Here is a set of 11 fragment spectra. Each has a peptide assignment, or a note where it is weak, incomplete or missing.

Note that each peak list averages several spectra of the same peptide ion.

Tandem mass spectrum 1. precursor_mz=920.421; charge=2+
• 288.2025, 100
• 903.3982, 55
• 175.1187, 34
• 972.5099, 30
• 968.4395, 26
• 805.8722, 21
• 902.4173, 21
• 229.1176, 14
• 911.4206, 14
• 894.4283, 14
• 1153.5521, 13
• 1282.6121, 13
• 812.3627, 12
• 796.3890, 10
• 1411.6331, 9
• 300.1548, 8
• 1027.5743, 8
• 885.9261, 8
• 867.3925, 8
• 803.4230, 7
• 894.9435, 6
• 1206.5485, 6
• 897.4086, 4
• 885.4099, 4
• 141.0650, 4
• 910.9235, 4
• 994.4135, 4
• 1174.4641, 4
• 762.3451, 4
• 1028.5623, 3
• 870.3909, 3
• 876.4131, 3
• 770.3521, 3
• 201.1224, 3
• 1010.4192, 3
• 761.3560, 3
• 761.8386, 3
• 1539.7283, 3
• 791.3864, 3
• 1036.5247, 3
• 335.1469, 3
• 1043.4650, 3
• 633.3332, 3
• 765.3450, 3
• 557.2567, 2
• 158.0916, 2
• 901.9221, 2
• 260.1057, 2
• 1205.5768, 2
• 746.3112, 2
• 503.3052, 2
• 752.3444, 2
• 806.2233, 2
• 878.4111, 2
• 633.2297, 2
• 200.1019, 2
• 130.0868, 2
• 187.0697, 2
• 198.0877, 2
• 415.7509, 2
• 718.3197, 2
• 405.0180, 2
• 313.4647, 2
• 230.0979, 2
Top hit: VEAQEEK[+58.0055]GDYNSGTVR
Match probability: 99%
Calculated mass: 1838.8282 Da; Protein's organism: Escherichia coli; Residues whose order the peaks leave open: V1-E2, Q4-E5, E6-K7, N11-V15
Peak assignments: {"158.0916": "y1-NH3", "175.1187": "y1", "201.1224": "a2", "229.1176": "b2", "300.1548": "b3", "557.2567": "b5", "633.3332": "y6", "761.8386": "y13-H2O++", "762.3451": "y13-H2O++ isotope", "796.3890": "y7", "911.4206": "y8", "968.4395": "y9"}

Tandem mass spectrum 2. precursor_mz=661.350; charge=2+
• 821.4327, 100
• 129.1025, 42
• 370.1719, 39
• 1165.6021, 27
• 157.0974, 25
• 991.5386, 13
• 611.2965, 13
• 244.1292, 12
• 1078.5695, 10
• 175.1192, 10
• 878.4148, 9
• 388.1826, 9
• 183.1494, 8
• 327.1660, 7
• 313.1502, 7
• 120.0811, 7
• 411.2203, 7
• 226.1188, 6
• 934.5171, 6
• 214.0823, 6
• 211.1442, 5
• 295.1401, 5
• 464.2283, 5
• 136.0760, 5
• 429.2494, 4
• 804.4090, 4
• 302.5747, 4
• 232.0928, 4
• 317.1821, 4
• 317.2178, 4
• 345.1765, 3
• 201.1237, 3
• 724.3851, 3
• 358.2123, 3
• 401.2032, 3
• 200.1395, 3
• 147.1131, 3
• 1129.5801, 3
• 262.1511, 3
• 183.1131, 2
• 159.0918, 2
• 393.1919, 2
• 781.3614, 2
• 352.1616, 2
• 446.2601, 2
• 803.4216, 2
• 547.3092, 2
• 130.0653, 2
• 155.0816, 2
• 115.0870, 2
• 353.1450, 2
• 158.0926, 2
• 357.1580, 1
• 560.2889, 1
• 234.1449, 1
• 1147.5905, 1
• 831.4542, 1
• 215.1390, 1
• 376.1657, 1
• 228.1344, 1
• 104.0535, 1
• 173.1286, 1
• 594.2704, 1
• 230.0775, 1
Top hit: [+43.0058]-ISSGLPIFAMSR
Match probability: 99%
Calculated mass: 1320.6860 Da; Protein's organism: Escherichia coli; Residues whose order the peaks leave open: none
Peak assignments: {"104.0535": "Imm-M", "120.0811": "Imm-F", "129.1025": "a1", "157.0974": "b1", "158.0926": "y1-NH3", "175.1192": "y1", "183.1494": "int. LP-CO", "211.1442": "int. LP", "214.0823": "int. SSG-H2O", "226.1188": "b2-H2O", "232.0928": "int. SSG", "244.1292": "b2", "262.1511": "y2", "313.1502": "b3-H2O", "345.1765": "int. SSGL", "358.2123": "int. PIF", "370.1719": "b4-H2O", "376.1657": "y3-NH3", "388.1826": "b4", "393.1919": "y3", "411.2203": "y7++", "429.2494": "int. PIFA", "464.2283": "y4", "560.2889": "int. PIFAM", "594.2704": "y5-NH3", "611.2965": "y5", "724.3851": "y6", "803.4216": "y7-H2O", "804.4090": "y7-NH3", "821.4327": "y7", "934.5171": "y8", "991.5386": "y9", "1078.5695": "y10", "1129.5801": "b11-H2O", "1147.5905": "b11", "1165.6021": "y11"}

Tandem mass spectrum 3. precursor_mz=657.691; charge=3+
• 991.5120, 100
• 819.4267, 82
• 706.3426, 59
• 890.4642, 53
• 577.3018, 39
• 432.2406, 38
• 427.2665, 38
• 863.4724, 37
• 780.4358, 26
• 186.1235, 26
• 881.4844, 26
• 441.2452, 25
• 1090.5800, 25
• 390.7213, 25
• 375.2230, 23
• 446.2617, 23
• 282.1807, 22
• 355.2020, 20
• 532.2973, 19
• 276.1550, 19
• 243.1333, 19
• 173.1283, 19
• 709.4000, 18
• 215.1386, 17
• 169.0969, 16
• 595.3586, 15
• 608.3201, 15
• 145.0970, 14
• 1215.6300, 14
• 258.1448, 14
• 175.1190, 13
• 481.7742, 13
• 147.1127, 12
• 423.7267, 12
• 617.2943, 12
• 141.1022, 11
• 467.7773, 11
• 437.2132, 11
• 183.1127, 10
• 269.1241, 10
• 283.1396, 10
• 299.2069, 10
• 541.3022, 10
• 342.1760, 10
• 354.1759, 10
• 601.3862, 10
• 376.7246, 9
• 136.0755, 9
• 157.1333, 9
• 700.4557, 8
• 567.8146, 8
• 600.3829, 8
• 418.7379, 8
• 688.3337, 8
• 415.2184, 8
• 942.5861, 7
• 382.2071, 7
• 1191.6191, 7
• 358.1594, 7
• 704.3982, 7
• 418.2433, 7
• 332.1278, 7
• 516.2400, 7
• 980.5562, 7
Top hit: LK[+57.0215]QPANATVTAIEMAVEK
Match probability: 65%
Close rivals: [+57.0215]-LKQPANATVTAIEMAVEK (confidence 35%)
Localization is not certain.
Protein's organism: Escherichia coli
Peak assignments (top candidate): {"141.1022": "b2-H2O++", "147.1127": "y1", "169.0969": "int. PA", "215.1386": "int. IE-CO", "243.1333": "int. IE", "258.1448": "y2-H2O", "276.1550": "y2", "282.1807": "b2-NH3", "283.1396": "int. PAN", "299.2069": "b2", "332.1278": "int. EMA", "354.1759": "int. PANA", "355.2020": "b6++", "375.2230": "y3", "382.2071": "b7-NH3++", "390.7213": "b7++", "415.2184": "int. TAIE", "427.2665": "b3", "432.2406": "b8-H2O++", "441.2452": "b8++", "446.2617": "y4", "481.7742": "b9-H2O++", "532.2973": "b10-H2O++", "541.3022": "b10++", "567.8146": "b11-H2O++", "577.3018": "y5", "595.3586": "b5", "688.3337": "y6-H2O", "706.3426": "y6", "709.4000": "b6", "780.4358": "b7", "819.4267": "y7", "863.4724": "b8-H2O", "881.4844": "b8", "890.4642": "y8", "980.5562": "b9", "991.5120": "y9", "1090.5800": "y10", "1191.6191": "y11"}

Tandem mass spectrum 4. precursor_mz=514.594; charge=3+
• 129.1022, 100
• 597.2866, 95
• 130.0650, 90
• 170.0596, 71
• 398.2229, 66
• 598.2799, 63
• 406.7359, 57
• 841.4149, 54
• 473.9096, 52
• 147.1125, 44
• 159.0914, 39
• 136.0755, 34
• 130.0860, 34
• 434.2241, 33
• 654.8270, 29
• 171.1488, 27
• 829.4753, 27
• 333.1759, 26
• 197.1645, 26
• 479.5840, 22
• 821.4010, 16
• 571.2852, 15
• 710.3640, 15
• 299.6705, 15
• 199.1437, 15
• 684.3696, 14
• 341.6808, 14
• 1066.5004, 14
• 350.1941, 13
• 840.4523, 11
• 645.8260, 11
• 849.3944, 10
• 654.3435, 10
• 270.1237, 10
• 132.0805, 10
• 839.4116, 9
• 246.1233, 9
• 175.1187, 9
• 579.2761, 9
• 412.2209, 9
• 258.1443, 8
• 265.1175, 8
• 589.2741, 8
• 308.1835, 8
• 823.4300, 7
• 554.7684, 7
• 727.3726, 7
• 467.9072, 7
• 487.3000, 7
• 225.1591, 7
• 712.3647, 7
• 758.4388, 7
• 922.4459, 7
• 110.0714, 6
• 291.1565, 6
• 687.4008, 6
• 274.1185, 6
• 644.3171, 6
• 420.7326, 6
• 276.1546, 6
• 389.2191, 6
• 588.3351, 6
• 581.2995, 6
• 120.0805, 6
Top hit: KISWM[+57.0215]EIYTGEK
Match probability: 85%
Close rivals: [+57.0215]-KISWMEIYTGEK (confidence 10%)
Localization is not certain.
Calculated mass: 1540.7596 Da; Protein's organism: Escherichia coli; Residues whose order the peaks leave open: K1-M5
Peak assignments (top candidate): {"129.1022": "y1-H2O", "130.0860": "y1-NH3", "136.0755": "Imm-Y", "147.1125": "y1", "159.0914": "Imm-W", "225.1591": "b2-NH3", "258.1443": "y2-H2O", "276.1546": "y2", "333.1759": "y3", "434.2241": "y4", "579.2761": "y5-H2O", "597.2866": "y5", "598.2799": "y9-H2O++", "710.3640": "y6", "821.4010": "y7-H2O", "839.4116": "y7"}

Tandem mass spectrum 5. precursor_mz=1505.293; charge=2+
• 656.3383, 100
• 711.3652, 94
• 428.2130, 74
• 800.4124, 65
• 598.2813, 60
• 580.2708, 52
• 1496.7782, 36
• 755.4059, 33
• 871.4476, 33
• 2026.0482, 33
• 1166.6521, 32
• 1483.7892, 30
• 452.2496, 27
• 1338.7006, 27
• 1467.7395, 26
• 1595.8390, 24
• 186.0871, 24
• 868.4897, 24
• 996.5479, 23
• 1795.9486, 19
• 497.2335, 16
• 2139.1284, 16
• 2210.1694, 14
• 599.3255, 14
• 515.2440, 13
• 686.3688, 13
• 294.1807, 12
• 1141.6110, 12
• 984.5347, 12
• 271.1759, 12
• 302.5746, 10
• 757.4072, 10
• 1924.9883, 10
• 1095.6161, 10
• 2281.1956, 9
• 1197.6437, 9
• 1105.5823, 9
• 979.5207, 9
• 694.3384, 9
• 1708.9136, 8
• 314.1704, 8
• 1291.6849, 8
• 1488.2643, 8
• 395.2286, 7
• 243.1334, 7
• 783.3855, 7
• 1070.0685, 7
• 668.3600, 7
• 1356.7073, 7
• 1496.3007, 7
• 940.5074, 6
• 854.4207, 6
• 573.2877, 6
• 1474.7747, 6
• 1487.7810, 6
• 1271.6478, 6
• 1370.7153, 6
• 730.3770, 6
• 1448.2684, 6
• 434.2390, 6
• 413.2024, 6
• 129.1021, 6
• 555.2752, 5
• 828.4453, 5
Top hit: [+43.0058]-AALESTLAAITESLKEGDAVQLVGFGTFK
Match probability: 99%
Calculated mass: 3008.5706 Da; Protein's organism: Escherichia coli; Residues whose order the peaks leave open: L3-E4, G17-D18, G24-F25, F28-K29
Peak assignments: {"129.1021": "y1-H2O", "186.0871": "b2", "243.1334": "int. LE", "271.1759": "a3", "294.1807": "y2", "314.1704": "int. ALE", "395.2286": "y3", "428.2130": "b4", "434.2390": "y4-H2O", "452.2496": "y4", "497.2335": "b5-H2O", "515.2440": "b5", "598.2813": "b6-H2O", "656.3383": "y6", "711.3652": "b7-H2O", "755.4059": "y7", "800.4124": "b8", "868.4897": "y8", "871.4476": "b9", "979.5207": "y9-NH3", "984.5347": "b10", "996.5479": "y9", "1070.0685": "y20++", "1095.6161": "y10", "1105.5823": "y21++", "1166.6521": "y11", "1197.6437": "y23++", "1291.6849": "y25++", "1338.7006": "y13", "1448.2684": "y28++", "1467.7395": "y14", "1496.7782": "prec-NH3++", "1595.8390": "y15", "1708.9136": "y16", "1795.9486": "y17", "1924.9883": "y18", "2026.0482": "y19", "2139.1284": "y20", "2210.1694": "y21", "2281.1956": "y22"}

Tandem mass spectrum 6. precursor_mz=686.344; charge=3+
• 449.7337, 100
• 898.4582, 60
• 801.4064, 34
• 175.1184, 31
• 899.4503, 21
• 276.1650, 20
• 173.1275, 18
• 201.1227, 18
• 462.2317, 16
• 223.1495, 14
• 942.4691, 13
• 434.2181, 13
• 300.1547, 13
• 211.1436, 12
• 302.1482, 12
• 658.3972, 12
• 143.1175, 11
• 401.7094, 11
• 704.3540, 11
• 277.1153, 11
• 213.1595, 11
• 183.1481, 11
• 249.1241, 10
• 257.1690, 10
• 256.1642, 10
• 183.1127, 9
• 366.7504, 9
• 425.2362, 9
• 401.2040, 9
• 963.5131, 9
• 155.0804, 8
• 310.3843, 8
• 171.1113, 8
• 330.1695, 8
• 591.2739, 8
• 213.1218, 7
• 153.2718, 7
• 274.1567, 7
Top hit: ISLEQGTPGFEPPLT[+27.9949]GETR
Match probability: 50%
Close rivals: ISLEQGTPGFEPPLEGETR (confidence 40%)
Peak assignments (top candidate): {"155.0804": "int. PG", "173.1275": "a2", "175.1184": "y1", "183.1127": "b2-H2O", "183.1481": "int. PL-CO", "201.1227": "b2", "211.1436": "int. PL", "249.1241": "int. FE-CO", "276.1650": "y2", "277.1153": "int. FE", "300.1547": "int. LT[+27.9949]G", "302.1482": "int. PGF", "330.1695": "int. SLE", "401.2040": "y7++", "425.2362": "b4-H2O", "449.7337": "y8++", "462.2317": "y4", "591.2739": "y5", "704.3540": "y6", "801.4064": "y7", "898.4582": "y8", "899.4503": "y8 isotope"}

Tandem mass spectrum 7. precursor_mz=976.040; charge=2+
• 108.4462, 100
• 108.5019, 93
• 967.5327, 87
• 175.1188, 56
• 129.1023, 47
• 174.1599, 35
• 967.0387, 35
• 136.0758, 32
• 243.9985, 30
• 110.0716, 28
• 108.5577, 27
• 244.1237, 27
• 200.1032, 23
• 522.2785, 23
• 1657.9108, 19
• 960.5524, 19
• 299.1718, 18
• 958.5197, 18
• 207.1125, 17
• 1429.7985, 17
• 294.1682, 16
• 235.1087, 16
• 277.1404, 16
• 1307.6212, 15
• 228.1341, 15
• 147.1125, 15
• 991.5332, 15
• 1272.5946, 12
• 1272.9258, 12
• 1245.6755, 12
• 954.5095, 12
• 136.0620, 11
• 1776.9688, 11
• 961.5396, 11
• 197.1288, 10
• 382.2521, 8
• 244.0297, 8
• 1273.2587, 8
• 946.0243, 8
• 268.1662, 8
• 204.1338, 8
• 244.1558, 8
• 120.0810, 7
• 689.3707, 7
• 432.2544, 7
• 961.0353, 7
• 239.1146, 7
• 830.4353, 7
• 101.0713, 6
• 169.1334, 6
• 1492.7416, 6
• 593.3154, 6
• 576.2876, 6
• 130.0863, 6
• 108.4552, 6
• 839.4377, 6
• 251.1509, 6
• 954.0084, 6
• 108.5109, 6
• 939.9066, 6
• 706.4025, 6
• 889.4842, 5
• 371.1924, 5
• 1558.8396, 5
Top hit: HRVEALGVESLLSQSAVR
Match probability: 99%
Calculated mass: 1950.0647 Da; Residues whose order the peaks leave open: H1-R2, G7-E9, S10-Q14, S15-A16
Peak assignments: {"101.0713": "Imm-Q", "110.0716": "Imm-H", "175.1188": "y1", "277.1404": "b2-NH3", "294.1682": "b2", "371.1924": "int. EALG", "432.2544": "y4", "522.2785": "b4", "576.2876": "b5-NH3", "593.3154": "b5", "689.3707": "b6-NH3", "706.4025": "b6", "830.4353": "b16-H2O++", "839.4377": "b16++", "960.5524": "y9", "961.5396": "y9 isotope", "967.0387": "prec-H2O++", "967.5327": "prec-NH3++", "991.5332": "b9", "1245.6755": "y12", "1429.7985": "y14", "1558.8396": "y15", "1657.9108": "y16", "1776.9688": "b17"}

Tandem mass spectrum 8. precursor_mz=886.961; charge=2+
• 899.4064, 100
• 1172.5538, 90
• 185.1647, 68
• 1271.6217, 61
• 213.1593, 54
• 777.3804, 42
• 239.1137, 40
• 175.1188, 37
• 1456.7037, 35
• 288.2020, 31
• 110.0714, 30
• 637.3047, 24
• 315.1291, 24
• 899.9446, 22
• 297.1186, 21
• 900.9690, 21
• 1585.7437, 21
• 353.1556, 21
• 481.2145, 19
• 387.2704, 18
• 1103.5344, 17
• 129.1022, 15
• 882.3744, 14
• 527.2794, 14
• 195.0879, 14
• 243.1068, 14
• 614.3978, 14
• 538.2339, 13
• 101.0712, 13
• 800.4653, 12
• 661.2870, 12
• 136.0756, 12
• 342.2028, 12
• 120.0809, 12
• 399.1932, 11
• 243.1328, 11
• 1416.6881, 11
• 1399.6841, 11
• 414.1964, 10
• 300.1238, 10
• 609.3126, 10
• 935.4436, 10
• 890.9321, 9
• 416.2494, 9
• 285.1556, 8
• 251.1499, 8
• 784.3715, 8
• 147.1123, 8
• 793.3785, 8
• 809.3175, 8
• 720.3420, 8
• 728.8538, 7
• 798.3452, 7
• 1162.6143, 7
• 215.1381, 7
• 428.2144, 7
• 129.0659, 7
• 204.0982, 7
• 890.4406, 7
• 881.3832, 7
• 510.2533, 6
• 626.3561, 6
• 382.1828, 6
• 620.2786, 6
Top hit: VLEGQVC[+57.0215]AACGANLVLR
Match probability: 99%
Calculated mass: 1771.9073 Da; Residues whose order the peaks leave open: V1-L2, G4-Q5, C7-A12, N13-L14
Peak assignments: {"101.0712": "Imm-Q", "175.1188": "y1", "185.1647": "a2", "213.1593": "b2", "243.1068": "int. GAN", "285.1556": "int. GQV", "288.2020": "y2", "297.1186": "int. EGQ-H2O", "315.1291": "int. EGQ", "342.2028": "b3", "387.2704": "y3", "414.1964": "int. EGQV", "428.2144": "int. LEGQ", "510.2533": "b5-NH3", "527.2794": "b5", "614.3978": "y5", "626.3561": "b6"}

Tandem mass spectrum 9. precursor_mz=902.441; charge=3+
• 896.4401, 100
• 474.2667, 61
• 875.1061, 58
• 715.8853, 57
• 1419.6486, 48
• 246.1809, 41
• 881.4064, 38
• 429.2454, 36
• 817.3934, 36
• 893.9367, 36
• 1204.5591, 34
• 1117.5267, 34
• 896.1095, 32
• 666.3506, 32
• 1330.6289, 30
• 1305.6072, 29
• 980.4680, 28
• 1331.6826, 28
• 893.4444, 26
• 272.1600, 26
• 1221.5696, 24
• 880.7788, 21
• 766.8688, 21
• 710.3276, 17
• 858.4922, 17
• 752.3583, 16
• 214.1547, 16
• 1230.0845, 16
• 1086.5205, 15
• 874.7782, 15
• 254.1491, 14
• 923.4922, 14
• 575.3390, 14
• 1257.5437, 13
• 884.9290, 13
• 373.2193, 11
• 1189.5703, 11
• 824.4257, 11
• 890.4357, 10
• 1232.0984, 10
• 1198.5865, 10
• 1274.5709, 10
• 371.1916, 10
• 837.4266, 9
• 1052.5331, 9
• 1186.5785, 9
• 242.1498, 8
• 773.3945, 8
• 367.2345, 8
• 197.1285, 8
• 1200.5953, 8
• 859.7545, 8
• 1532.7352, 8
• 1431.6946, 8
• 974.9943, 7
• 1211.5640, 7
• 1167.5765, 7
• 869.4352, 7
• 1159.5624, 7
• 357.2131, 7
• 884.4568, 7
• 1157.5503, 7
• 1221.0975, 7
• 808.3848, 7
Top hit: QLEQEQ[+0.9840]M[+15.9949]KQDVPSFRPGDTVEVK
Match probability: 35%
Close rivals: QLEQ[+0.9840]EQM[+15.9949]KQDVPSFRPGDTVEVK (confidence 35%); Q[+0.9840]LEQEQM[+15.9949]KQDVPSFRPGDTVEVK (confidence 15%)
Localization is not certain.
Protein's organism: Escherichia coli
Peak assignments (top candidate): {"214.1547": "a2", "242.1498": "b2", "246.1809": "y2", "357.2131": "y3-H2O", "371.1916": "b3", "575.3390": "y5", "666.3506": "y12++", "715.8853": "y13++", "773.3945": "y14++", "837.4266": "y15++", "859.7545": "y22+++", "896.4401": "prec-H2O+++", "974.9943": "y17++", "1211.5640": "b10-CH4SO", "1221.5696": "b21-H2O++", "1257.5437": "b10-H2O", "1331.6826": "y12"}

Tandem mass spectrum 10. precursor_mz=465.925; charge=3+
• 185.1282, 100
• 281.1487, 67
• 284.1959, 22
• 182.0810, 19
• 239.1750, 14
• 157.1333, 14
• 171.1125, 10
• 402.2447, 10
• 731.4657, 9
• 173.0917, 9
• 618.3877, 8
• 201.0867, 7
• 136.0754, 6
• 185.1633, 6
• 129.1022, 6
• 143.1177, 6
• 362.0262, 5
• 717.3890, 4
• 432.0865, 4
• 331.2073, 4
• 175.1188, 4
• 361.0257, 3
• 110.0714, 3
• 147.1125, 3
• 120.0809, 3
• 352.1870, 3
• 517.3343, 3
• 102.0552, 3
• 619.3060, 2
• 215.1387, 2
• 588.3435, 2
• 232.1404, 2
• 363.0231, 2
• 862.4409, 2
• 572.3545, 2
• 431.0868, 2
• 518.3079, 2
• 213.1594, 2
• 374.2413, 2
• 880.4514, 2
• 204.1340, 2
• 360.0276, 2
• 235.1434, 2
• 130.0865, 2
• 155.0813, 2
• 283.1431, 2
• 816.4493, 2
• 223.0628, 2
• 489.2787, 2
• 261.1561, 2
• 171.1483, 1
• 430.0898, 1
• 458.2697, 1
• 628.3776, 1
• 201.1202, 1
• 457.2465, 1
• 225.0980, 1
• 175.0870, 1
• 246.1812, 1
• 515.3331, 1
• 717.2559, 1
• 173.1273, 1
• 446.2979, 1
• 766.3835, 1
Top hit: VVSHIASDNVLGGK
Match probability: 90%
Calculated mass: 1394.7518 Da; Protein's organism: Escherichia coli; Residues whose order the peaks leave open: V1-V10
Peak assignments: {"110.0714": "Imm-H", "129.1022": "y1-H2O", "130.0865": "y1-NH3", "147.1125": "y1", "171.1483": "a2", "204.1340": "y2", "261.1561": "y3", "374.2413": "y4", "518.3079": "b5-H2O"}

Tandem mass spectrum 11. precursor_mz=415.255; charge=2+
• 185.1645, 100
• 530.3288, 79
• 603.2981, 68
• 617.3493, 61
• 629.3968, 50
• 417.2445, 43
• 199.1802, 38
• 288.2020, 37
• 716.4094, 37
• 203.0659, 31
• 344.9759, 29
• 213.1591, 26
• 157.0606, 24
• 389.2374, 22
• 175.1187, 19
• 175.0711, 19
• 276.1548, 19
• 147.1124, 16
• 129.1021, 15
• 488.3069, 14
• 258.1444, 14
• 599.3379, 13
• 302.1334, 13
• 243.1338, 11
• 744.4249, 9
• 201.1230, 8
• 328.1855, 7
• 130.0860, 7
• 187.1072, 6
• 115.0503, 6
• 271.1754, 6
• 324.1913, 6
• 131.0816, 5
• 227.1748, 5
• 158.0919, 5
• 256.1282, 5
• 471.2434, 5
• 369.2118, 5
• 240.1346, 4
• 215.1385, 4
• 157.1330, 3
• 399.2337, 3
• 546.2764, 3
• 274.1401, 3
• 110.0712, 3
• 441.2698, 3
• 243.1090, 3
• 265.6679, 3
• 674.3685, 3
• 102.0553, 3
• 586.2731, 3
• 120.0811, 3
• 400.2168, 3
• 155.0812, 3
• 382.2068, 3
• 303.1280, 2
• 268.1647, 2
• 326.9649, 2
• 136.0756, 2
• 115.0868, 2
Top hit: LVEVLEK
Match probability: 99%
Calculated mass: 828.4957 Da; Residues whose order the peaks leave open: L1-V2
Peak assignments: {"102.0553": "Imm-E", "129.1021": "y1-H2O", "130.0860": "y1-NH3", "147.1124": "y1", "185.1645": "a2", "213.1591": "b2", "258.1444": "y2-H2O", "276.1548": "y2", "324.1913": "b3-H2O", "328.1855": "int. VEV", "389.2374": "y3", "441.2698": "b4", "471.2434": "int. EVLE", "488.3069": "y4", "599.3379": "y5-H2O", "617.3493": "y5"}

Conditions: Species: Escherichia coli. The experiment used HCD for fragmentation.